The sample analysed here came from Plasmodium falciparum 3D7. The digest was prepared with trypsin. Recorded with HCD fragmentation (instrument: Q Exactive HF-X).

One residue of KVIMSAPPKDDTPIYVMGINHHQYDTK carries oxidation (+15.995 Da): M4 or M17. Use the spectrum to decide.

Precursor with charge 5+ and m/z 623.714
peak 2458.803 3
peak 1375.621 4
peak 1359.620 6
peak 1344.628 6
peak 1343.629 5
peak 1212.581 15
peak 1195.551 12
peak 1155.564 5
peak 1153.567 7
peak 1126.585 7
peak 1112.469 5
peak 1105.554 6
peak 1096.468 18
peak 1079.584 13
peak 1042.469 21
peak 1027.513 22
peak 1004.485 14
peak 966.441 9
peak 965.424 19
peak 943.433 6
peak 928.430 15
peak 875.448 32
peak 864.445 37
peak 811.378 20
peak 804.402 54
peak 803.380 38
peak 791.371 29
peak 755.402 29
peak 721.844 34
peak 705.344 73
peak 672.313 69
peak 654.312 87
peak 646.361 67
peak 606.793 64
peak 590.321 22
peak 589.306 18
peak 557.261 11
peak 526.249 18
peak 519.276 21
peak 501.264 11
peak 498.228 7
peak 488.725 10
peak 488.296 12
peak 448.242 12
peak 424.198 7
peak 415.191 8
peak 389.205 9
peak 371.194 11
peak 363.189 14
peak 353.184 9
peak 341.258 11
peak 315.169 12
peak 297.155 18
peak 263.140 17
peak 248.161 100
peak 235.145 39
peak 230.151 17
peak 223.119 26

It is M4, and not M17, that fits b(6) at 646.361, y(11)²⁺ at 672.313 and y(13)²⁺ at 803.380. Answer: M4 (KVIM[Oxidation]SAPPKDDTPIYVMGINHHQYDTK).

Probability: 99%
Annotated peaks: 230.151 [y(2)-H2O] | 235.145 [int YV-CO] | 248.161 [y(2)] | 263.140 [int YV] | 315.169 [b(6)-NH3²⁺] | 341.258 [b(3)] | 353.184 [int SAPP] | 363.189 [y(3)] | 488.296 [b(4)] | 526.249 [y(4)] | 557.261 [int PKDDT] | 606.793 [y(10)²⁺] | 646.361 [b(6)] | 654.312 [y(5)] | 672.313 [y(11)²⁺] | 721.844 [y(12)²⁺] | 755.402 [b(14)²⁺] | 791.371 [y(6)] | 803.380 [y(13)²⁺] | 928.430 [y(7)] | 1042.469 [y(8)] | 1155.564 [y(9)] | 1195.551 [y(10)-NH3] | 1212.581 [y(10)] | 1343.629 [y(11)] | 1344.628 [y(11) 13C]